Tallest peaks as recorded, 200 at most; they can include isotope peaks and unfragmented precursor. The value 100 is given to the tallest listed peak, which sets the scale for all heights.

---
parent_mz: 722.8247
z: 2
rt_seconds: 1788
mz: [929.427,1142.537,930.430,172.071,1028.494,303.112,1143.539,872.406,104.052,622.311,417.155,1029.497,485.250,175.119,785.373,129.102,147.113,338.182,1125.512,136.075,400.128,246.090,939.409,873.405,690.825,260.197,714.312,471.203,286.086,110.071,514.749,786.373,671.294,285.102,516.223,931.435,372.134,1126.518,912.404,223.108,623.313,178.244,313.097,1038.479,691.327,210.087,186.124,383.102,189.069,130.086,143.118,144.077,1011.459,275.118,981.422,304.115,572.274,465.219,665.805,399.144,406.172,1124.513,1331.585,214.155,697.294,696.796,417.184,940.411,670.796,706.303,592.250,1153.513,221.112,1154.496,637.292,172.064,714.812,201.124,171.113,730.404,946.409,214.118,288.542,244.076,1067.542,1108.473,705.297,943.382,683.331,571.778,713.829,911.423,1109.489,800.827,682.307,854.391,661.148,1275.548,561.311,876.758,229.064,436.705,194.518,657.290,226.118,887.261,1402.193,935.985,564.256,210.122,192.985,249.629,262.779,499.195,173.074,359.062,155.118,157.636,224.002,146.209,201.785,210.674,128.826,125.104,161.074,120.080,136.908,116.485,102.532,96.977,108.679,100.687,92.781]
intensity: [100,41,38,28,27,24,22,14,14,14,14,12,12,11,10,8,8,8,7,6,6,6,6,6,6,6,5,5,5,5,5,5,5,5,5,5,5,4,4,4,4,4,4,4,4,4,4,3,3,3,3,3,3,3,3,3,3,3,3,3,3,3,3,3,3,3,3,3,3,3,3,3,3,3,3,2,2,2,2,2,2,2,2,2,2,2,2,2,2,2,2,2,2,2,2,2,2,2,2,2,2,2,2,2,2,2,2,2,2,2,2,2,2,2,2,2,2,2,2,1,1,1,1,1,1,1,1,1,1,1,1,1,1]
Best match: NGMNVGSYHFYR
How sure: very strong, 99%
Chemical formula: C64H89N19O18S
Precursor error: -0.4 ppm
Measured neutral mass: 1443.635 Da
Fragment matches:
  175.119 y1
  338.182 y2
  485.250 y3
  622.311 y4
  785.373 y5
  872.406 y6
  436.705 y6++
  929.427 y7
  465.219 y7++
  1028.494 y8
  514.749 y8++
  1142.537 y9
  571.778 y9++
  637.292 y10++
  665.805 y11++
  172.071 b2
  303.112 b3
  417.155 b4
  516.223 b5
  854.391 y6-H2O
  911.423 y7-H2O
  912.404 y7-NH3
  1011.459 y8-NH3
  1125.512 y9-NH3
  657.290 y11-NH3++
  285.102 b3-H2O
  286.086 b3-NH3
  399.144 b4-H2O
  400.128 b4-NH3
  499.195 b5-NH3
  144.077 a2
  275.118 a3
  714.312 precursor-NH3++
  161.074 int(GM-CO)
  186.124 int(NV-CO)
  189.069 int(GM)
  214.118 int(NV)
  246.090 int(MN)
  104.052 imm. M
  110.071 imm. H
  120.080 imm. F
  136.075 imm. Y
  173.074 b2 isotope
  304.115 b3 isotope
  623.313 y4 isotope
  714.812 precursor-NH3++ isotope
  786.373 y5 isotope
  873.405 y6 isotope
  930.430 y7 isotope
  931.435 y7 2nd isotope
  1029.497 y8 isotope
  1126.518 y9-NH3 isotope
  1143.539 y9 isotope

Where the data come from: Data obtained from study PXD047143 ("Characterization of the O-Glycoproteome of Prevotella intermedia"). Sample organism: Prevotella intermedia ATCC 25611 = DSM 20706. Recorded for this sample: strain: ATCC 25611. Protease: trypsin. These spectra were measured on Orbitrap Fusion Lumos.